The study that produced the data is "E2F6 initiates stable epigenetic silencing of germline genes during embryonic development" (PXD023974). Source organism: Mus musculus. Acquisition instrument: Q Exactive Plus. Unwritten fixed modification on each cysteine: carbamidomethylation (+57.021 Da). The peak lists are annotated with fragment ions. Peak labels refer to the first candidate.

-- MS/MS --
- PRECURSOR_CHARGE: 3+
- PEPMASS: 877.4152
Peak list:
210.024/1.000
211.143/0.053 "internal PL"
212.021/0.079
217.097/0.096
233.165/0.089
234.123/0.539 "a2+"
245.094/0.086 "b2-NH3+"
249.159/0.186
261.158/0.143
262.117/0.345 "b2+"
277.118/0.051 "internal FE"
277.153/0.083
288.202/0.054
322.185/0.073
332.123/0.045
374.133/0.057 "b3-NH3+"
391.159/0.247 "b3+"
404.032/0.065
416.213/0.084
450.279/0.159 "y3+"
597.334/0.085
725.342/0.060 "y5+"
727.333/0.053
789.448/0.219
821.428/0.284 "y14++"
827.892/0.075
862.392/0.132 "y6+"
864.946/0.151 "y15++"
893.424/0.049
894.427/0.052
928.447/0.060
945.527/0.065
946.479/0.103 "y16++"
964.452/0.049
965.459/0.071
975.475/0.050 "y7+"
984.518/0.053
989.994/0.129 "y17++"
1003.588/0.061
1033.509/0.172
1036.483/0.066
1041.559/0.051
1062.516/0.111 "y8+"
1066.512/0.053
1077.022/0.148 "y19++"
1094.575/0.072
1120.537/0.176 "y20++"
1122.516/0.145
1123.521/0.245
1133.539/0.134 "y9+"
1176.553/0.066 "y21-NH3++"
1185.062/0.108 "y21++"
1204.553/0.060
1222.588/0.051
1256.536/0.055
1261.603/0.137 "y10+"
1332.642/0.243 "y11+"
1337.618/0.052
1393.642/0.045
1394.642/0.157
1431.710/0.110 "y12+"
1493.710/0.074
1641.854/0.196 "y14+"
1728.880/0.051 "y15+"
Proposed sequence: NFESSSSYSPLVAQASLHCDFRK (prob. 0.99)
Mods: only the fixed ones
Chemical formula: C114H172N32O38S
Monoisotopic mass: 2629.2231 Da
Mass error: +0.3 ppm
Explained intensity: 48%
Backbone bonds with an ion: 16 of 22
Taxon: Mus musculus
Order not fixed by the main ion series: N1-F2, P10-L11, C19-D20, F21-K23